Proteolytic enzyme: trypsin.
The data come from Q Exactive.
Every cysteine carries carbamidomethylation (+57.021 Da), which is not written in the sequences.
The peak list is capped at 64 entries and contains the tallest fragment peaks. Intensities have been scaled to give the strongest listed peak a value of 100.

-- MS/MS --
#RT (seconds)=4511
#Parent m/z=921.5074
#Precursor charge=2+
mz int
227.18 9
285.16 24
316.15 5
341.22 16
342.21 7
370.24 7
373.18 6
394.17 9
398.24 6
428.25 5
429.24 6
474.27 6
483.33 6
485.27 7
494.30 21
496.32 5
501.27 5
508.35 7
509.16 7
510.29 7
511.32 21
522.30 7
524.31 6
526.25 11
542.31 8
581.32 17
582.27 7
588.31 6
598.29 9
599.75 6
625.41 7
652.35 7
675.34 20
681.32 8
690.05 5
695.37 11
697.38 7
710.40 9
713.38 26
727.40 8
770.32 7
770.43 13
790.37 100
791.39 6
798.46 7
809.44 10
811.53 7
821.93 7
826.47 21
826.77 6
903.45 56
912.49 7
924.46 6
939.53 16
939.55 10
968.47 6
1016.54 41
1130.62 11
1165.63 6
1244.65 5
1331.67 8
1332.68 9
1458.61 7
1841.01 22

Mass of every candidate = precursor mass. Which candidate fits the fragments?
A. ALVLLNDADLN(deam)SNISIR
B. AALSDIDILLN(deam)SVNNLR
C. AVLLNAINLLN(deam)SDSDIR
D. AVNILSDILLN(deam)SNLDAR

Answer: D

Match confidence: very strong, 99%
What each peak is: 790.37: y7; 903.45: y8; 1016.54: y9; 713.38: b7; 285.16: b3; 511.32: b5; 494.30: b5-NH3; 826.47: b8; 675.34: y6; 581.32: b6-NH3; 770.43: y14-H2O^2; 695.37: b7-H2O; 809.44: b8-NH3; 939.55: b9; 1332.68: y12 13C; 227.18: internal-IL; 1331.67: y12; 912.49: parent-H2O^2; 474.27: y4; 398.24: b4; 429.24: internal-ILSD; 588.31: y5; 428.25: internal-NILS; 316.15: internal-LSD; 1244.65: y11